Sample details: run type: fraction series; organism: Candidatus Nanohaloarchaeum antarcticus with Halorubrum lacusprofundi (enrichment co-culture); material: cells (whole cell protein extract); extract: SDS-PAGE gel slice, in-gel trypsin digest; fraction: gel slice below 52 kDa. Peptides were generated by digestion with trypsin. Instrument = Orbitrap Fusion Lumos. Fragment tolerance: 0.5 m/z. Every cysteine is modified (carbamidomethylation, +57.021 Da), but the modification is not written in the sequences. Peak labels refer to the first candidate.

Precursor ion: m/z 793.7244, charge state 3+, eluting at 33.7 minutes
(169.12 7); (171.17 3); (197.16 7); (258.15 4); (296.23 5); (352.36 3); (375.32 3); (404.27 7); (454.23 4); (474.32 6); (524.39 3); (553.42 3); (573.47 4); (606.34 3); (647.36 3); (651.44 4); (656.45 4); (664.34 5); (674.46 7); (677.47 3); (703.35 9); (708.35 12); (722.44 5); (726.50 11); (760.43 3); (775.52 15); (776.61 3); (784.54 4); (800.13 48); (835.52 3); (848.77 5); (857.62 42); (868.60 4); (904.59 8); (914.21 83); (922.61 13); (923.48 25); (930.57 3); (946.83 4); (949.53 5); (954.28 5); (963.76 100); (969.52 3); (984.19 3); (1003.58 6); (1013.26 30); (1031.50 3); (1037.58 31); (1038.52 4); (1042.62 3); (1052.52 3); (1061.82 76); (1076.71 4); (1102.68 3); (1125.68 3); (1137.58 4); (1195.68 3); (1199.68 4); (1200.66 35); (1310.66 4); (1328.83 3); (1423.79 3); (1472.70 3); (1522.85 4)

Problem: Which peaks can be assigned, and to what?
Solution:
352.36 y6++
404.27 y3
454.23 b5
553.42 b6
606.34 y5
647.36 y11++
703.35 y6
708.35 y19+++
726.50 y13++
800.13 y14++
857.62 y15++
914.21 y16++
923.48 y8
963.76 y17++
1013.26 y18++
1061.82 y19++
1137.58 y10

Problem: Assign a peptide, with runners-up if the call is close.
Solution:
1. AGEPVVLDFGTRVDGYPSDQTR (99%)

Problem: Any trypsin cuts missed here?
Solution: The enzyme failed to cut after R12, giving a count of 1.